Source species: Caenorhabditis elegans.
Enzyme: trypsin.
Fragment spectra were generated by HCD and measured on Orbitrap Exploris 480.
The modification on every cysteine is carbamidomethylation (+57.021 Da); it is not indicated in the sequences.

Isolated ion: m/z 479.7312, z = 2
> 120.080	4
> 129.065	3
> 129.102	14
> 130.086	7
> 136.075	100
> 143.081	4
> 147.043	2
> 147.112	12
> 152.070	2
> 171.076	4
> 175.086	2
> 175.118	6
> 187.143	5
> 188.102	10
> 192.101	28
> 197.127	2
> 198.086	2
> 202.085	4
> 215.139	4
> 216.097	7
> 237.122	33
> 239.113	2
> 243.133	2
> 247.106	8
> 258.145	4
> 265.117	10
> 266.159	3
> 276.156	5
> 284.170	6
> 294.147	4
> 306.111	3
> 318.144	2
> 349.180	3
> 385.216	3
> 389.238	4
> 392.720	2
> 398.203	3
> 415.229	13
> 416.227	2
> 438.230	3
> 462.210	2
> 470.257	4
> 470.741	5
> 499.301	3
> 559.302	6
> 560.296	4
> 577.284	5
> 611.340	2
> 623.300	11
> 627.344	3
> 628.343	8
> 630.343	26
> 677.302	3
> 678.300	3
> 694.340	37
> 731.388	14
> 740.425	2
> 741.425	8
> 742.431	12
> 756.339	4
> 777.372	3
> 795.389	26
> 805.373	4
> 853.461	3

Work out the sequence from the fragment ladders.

For the precursor at m/z 479.7312 in charge state 2+, the neutral mass is 957.448 Da.

y ions read from the C-terminal end; the starting point is water plus a proton (19.018):
y1 147.112: +128.094 = K
y2 276.156: +129.044 = E
y3 389.238: +113.082 = L/I
y5 623.300: +234.062 = a gap consistent with M(+15.99) + S
y6 694.340: +71.040 = A
y7 795.389: +101.049 = T
MH+ - last y ion: 163.07 = Y

Result: YTA{234.062}LEK, incomplete where a mass is shown. Read L as L or I.

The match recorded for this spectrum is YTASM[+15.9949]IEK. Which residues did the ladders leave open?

The gap of 234.062 is SM[+15.9949], calculated 234.067.
Its calculated mass is 957.448 Da, and the precursor gives 957.448.

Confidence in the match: high, 99%
Peaks accounted for: Imm-Y = 136.075 | y6+ = 694.340 | a2+ = 237.122 | y6-CH4SO+ = 630.343 | y7+ = 795.389 | y1-H2O+ = 129.102 | y7-CH4SO+ = 731.388 | y1+ = 147.112 | y5+ = 623.300 | b2+ = 265.117 | b2-H2O+ = 247.106 | y1-NH3+ = 130.086 | y2+ = 276.156 | y3+ = 389.238 | int(IE-CO) = 215.139 | y2-H2O+ = 258.145 | int(ASM[+15.9949]) = 306.111 | y7++ = 398.203 | y7-H2O+ = 777.372 | b3-H2O+ = 318.144 | int(IE) = 243.133